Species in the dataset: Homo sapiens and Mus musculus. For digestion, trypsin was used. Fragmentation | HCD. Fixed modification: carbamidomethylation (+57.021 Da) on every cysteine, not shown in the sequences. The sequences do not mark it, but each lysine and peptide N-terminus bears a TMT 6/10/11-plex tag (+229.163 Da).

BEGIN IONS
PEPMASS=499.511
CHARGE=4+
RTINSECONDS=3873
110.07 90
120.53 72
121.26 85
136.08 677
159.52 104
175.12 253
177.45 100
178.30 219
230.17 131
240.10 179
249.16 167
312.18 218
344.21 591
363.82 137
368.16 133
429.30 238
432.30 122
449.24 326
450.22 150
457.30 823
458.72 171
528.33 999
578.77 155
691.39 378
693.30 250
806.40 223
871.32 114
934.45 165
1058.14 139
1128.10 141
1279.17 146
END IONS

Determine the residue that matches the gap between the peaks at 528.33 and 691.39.
Delta = 163.06; match: tyrosine (Y) (residue mass 163.06).

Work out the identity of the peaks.
175.12 -> y1 +R, 312.18 -> y2 +H, 449.24 -> y3 +H, 693.30 -> y5 +ED, 806.40 -> y6 +L, 934.45 -> y7 +Q, 344.21 -> b1 +N, 457.30 -> b2 +L, 528.33 -> b3 +A, 691.39 -> b4 +Y, 458.72 -> y7-H2O++, 429.30 -> a2, 110.07 -> imm. H, 136.08 -> imm. Y, 230.17 -> intact tag

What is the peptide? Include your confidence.
NLAYLEQQLEDHHR (firm, 99%)

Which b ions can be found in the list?
b1, b2, b3 and b4.